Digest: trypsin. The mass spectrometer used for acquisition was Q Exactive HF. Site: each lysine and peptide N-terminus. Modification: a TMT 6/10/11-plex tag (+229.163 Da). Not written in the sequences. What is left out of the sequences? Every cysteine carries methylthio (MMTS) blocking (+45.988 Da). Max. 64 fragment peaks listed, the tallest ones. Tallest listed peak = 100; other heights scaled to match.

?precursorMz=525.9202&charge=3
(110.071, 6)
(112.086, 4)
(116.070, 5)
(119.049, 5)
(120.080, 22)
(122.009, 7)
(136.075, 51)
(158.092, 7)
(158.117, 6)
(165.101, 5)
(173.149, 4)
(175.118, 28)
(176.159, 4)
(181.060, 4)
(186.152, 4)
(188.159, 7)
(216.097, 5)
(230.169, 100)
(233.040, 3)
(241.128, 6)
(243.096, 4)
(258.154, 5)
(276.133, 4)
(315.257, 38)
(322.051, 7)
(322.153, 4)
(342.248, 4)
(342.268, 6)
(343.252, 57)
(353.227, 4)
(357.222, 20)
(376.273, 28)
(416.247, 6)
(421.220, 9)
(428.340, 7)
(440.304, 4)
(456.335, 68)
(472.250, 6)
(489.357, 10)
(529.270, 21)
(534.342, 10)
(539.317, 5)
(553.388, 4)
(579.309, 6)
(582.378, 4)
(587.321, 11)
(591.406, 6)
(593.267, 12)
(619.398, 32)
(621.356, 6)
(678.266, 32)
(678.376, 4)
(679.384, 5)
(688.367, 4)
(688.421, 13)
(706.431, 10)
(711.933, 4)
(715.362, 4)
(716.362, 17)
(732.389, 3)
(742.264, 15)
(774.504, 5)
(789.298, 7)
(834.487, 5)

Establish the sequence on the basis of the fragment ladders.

The precursor, m/z 525.9202 with charge state 3+, has neutral mass 1574.739 Da.

From the C-terminus, the y series, with water plus one proton (19.018) as its origin:
y1 175.118: +156.100 = R
y2 322.153: +147.035 = M(+15.99)
y3 421.220: +99.067 = V
y5 593.267: +172.047 = tentatively D + G, order unknown
y6 742.264: +148.997 = C(+45.99)
The last y ion falls 833.48 short of MH+, which corresponds to a gap (residues unknown)

b ladder from the N-terminus, baseline proton = 1.007:
b1 343.252: +342.245 = L/I with the terminal +229.16
b2 456.335: +113.083 = L/I
b3 619.398: +163.063 = Y
b4 706.431: +87.033 = S
b5 834.487: +128.056 = Q

Putting the steps together: LLYSQC{172.047}VM[Oxidation]R. This is not a full sequence. Each L may be isoleucine.

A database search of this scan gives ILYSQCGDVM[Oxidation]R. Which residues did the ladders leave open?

172.047: GD, 172.048 by calculation
Peptide mass: 1574.746 Da (calculated).

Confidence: 0.99
Peak labels:
* 112.086 = immonium R-NH3
* 136.075 = immonium Y
* 158.092 = y1-NH3+
* 175.118 = y1+
* 216.097 = internal SQ
* 230.169 = cleaved tag
* 258.154 = y2-CH4SO+
* 315.257 = a1+
* 322.051 = internal CGD
* 322.153 = y2+
* 343.252 = b1+
* 357.222 = y3-CH4SO+
* 421.220 = y3+
* 428.340 = a2+
* 456.335 = b2+
* 472.250 = y4-CH4SO+
* 529.270 = y5-CH4SO+
* 591.406 = a3+
* 593.267 = y5+
* 619.398 = b3+
* 678.266 = y6-CH4SO+
* 688.421 = b4-H2O+
* 706.431 = b4+
* 742.264 = y6+
* 834.487 = b5+